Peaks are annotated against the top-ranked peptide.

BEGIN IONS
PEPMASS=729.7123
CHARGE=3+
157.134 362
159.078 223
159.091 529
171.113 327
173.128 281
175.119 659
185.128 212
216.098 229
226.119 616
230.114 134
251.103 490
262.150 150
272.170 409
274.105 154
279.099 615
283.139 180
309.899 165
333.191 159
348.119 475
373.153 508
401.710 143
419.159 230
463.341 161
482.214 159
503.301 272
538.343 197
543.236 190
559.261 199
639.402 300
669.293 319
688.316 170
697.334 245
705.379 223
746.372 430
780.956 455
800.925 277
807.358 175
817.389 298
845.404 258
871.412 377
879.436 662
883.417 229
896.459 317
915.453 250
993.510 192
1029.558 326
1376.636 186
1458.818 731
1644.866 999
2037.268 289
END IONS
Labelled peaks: 175.119: y1 +R, 538.343: y4 +HIL, 639.402: y5 +T, 1644.866: y13, 896.459: y14^2 +M[+15.9949], 171.113: b2 +VA, 1029.558: b9
Best hit: VAPQM[+15.9949]PLYIEENFTHILR (fairly high)
Share of listed intensity explained: 19%
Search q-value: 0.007
Residues the ladder does not order: V1-A2, P3-Q4, P6-I9, E10-F13, H15-L17

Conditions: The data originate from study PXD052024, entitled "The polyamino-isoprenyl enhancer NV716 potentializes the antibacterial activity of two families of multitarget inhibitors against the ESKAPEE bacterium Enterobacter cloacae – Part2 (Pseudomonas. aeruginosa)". Organism of origin: Pseudomonas aeruginosa BWHPSA046. Experimental condition: strain: PAO1; material: total cell lysate; extract: streptavidin enrichment of desthiobiotin-clicked proteins. Digestion enzyme: trypsin. MS used: Q Exactive Plus. Processing: isotope clusters collapsed and converted to charge 1; other peaks left as measured.